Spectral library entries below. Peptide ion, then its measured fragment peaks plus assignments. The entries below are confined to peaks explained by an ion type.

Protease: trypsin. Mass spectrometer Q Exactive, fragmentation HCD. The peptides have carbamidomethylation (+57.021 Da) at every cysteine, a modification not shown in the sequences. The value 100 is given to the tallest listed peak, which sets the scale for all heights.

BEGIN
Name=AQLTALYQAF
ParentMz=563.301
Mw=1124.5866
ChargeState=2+
|m/z|intensity|Ion|
|-----|-----|-----|
|136.076|100.00|imm Y|
|120.081|90.23|imm F|
|166.086|80.42|y1|
|86.097|71.68|imm L/I|
|200.103|48.97|b2|
|84.045|36.84|imm Q-NH3|
|101.071|33.89|imm Q|
|292.129|26.61|int(YQ)|
|237.123|21.58|y2|
|183.076|18.14|b2-NH3|
|268.165|13.42|int(LTA-H2O)|
|286.176|8.09|int(LTA)|
|313.187|7.80|b3|
|172.108|5.54|a2|
|182.093|5.47|b2-H2O|
|197.129|5.28|int(LT-H2O)|
|155.082|5.23|int(TA-H2O)|
|363.167|5.23|int(YQA)|
|598.356|5.16|b6|
|485.272|5.02|b5|
|185.129|4.86|int(AL)|
|397.208|4.75|b4-NH3|
|173.092|4.49|int(TA)|
|215.139|4.42|int(LT)|
|580.344|4.27|b6-H2O|
|347.172|4.21|y3-H2O|
|242.150|3.76|int(QL)|
|249.159|3.36|int(LY-CO)|
|414.234|3.31|b4|
|467.261|3.05|b5-H2O|
|157.134|2.84|int(AL-CO)|
|187.144|2.68|int(LT-CO)|
|405.214|2.65|int(LYQ)|
|277.155|2.65|int(LY)|
|396.224|2.58|b4-H2O|
END
Posterior probability: 99%

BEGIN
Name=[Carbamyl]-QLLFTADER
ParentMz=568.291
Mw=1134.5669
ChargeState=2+
|m/z|intensity|Ion|
|-----|-----|-----|
|172.072|100.00|b1|
|304.161|45.24|y2|
|285.156|42.77|b2|
|86.097|33.57|imm L/I|
|84.045|30.18|imm E-H2O|
|144.077|24.12|a1|
|175.119|17.60|y1|
|120.081|16.49|imm F|
|738.342|15.76|y6|
|101.071|13.51|imm Q|
|591.274|8.98|y5|
|851.427|6.79|y7|
|268.129|6.33|b2-NH3|
|102.055|4.32|imm E|
|964.506|3.58|y8|
|287.135|3.48|y2-NH3|
|233.165|3.40|int(LF-CO)|
|398.241|2.97|b3|
|158.093|2.87|y1-NH3|
|217.082|2.40|int(DE-CO)|
|199.181|2.30|int(LL-CO)|
|419.190|2.06|y3|
|173.092|2.05|int(TA)|
|112.087|2.01|imm R-NH3|
|145.097|1.98|int(TA-CO)|
|261.160|1.96|int(LF)|
|490.226|1.91|y4|
|245.077|1.82|int(DE)|
|227.176|1.76|int(LL)|
|381.214|1.59|b3-NH3|
|720.333|1.43|y6-H2O|
END
Posterior probability: 85%

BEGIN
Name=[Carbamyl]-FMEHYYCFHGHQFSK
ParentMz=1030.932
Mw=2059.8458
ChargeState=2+
|m/z|intensity|Ion|
|-----|-----|-----|
|191.082|100.00|b1|
|588.224|81.54|b4|
|703.352|75.10|y6|
|163.087|64.55|a1|
|323.146|57.28|int(GHQ)|
|381.213|56.20|y3|
|1310.574|44.46|y10|
|492.244|43.38|y4-NH3|
|234.145|42.38|y2|
|509.272|41.94|y4|
|646.331|40.60|y5|
|322.122|36.35|b2|
|840.411|35.60|y7|
|560.230|34.89|a4|
|1473.639|33.08|y11|
|806.354|31.47|y12 2+ 13C|
|751.286|29.64|b5|
|491.262|29.57|y4-H2O|
|805.851|29.22|y12 2+|
|398.149|27.93|int(MEH)|
|147.113|27.42|y1|
|1147.512|26.54|y9|
|430.172|23.99|int(EHY)|
|987.482|18.15|y8|
|470.216|17.58|int(GHQF)|
|216.134|15.21|y2-H2O|
|451.165|15.01|b3|
|460.206|14.14|int(HGHQ)|
|723.292|11.93|a5|
|776.798|11.93|b11 2+|
|1022.420|11.93|precursor-NH3 2+|
|914.358|11.83|b6|
|363.167|10.92|int(QFS)|
|412.162|10.74|int(EHY-H2O)|
|1610.700|10.20|y12|
|1293.558|9.63|y10-NH3|
|380.139|9.36|int(MEH-H2O)|
|464.193|9.33|int(HYY)|
|737.323|8.80|y11 2+|
END
Posterior probability: 90%